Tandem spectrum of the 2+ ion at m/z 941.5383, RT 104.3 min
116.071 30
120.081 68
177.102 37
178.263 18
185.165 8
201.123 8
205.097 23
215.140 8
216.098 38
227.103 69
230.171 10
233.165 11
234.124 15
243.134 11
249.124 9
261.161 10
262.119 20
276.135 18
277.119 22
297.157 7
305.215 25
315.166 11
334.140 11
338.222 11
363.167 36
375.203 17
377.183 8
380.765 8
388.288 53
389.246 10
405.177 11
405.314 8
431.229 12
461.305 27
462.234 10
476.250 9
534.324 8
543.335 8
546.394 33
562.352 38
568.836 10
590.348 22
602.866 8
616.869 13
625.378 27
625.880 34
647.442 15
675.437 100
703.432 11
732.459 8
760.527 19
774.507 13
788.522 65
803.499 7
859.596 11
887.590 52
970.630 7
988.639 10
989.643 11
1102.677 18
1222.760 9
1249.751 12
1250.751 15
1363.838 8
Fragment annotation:
  116.071 y1
  120.081 immonium F
  177.102 int. GF-28
  201.123 int. VT
  205.097 int. GF
  215.140 int. EI-28
  216.098 int. TN
  227.103 y2-18
  233.165 int. FL-28
  234.124 int. NF-28
  243.134 int. EI
  249.124 int. FE-28
  261.161 int. FL
  262.119 int. NF
  276.135 int. AGF
  277.119 int. FE
  297.157 int. VTN-18
  305.215 intact tag
  315.166 int. VTN
  334.140 int. GFE
  363.167 int. TNF
  375.203 int. NFL
  405.177 int. AGFE
  462.234 int. VTNF
  476.250 int. TNFL
  543.335 b7-17^2
  546.394 b2
  562.352 int. K[+304.2071]E
  616.869 b8-17^2
  625.378 b8^2
  625.880 b8^2 isotope
  647.442 a3
  675.437 b3
  760.527 a4
  774.507 int. K[+304.2071]EIV
  788.522 b4
  859.596 a5
  887.590 b5
  970.630 b6-18
  988.639 b6
  989.643 b6 isotope
  1102.677 b7
  1249.751 b8
  1250.751 b8 isotope
Assignment: LK[+304.2071]EIVTNFLAGFEP
Probability: 99%
Runners-up: n/a
PTMs: a TMTpro tag on K2
Molecular formula: C83[13C]7H141N17[15N]2O24
Calculated mass: 1881.0572 Da
Precursor mass error: +2.6 ppm
Backbone bonds with an ion: 8 of 13
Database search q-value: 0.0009
From protein: ATP synthase F(1) complex subunit alpha, mitochondrial (Atp5f1a, Q03265)
Residues: 540-553
Species: Mus musculus
Residues whose order the peaks leave open: L1-K2, L9-E13

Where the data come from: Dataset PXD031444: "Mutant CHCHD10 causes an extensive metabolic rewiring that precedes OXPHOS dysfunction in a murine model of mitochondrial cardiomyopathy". The specimen is from Mus musculus. Recorded for this sample: material: heart. The digestion used trypsin. Mass spectrometer Orbitrap Fusion Lumos, fragmentation HCD.